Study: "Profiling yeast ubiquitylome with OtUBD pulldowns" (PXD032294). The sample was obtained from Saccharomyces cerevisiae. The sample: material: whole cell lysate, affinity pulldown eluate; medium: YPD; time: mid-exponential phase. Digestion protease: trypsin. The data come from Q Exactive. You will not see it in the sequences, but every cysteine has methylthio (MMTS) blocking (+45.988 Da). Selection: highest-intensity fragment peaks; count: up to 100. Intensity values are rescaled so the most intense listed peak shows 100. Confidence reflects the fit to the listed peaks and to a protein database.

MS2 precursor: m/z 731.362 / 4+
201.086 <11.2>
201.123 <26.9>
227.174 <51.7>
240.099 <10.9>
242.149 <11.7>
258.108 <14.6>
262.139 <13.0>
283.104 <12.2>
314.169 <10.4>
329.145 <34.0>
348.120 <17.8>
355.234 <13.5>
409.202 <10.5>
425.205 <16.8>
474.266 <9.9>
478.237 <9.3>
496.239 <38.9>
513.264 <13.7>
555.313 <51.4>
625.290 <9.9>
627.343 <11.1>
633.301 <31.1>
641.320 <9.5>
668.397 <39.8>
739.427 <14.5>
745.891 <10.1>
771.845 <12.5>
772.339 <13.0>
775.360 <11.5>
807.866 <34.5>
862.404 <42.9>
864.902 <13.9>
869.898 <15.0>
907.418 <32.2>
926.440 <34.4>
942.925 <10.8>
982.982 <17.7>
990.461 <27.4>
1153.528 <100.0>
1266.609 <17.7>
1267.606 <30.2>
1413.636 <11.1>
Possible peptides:
1) LIQEALAQGNASLAEM[Oxidation]IYQTQHSFDK: confident
PTMs: oxidation on M16 | Theoretical neutral mass: 2921.4229 Da | Intensity explained: 71% | Cleavages seen: 16 of 25 | Species: Saccharomyces cerevisiae | Order not shown by the fragments: E4-A5, Q8-A11, S12-A14, T20-Q21, D25-K26
Interpreted peaks:
m/z 201.086: int(EA)
m/z 201.123: int(SL)
m/z 227.174: b2
m/z 240.099: int(QE-H2O)
m/z 242.149: int(IQ)
m/z 258.108: int(QE)
m/z 262.139: y2
m/z 314.169: int(EAL)
m/z 329.145: int(QEA)
m/z 348.120: int(AEM[Oxidation])
m/z 355.234: b3
m/z 409.202: y3
m/z 496.239: y4
m/z 555.313: b5
m/z 625.290: y10-NH3++
m/z 633.301: y5
m/z 668.397: b6
m/z 739.427: b7
m/z 771.845: y12++
m/z 862.404: y7
m/z 907.418: y15++
m/z 990.461: y8
m/z 1153.528: y9
m/z 1266.609: y10
m/z 1413.636: y11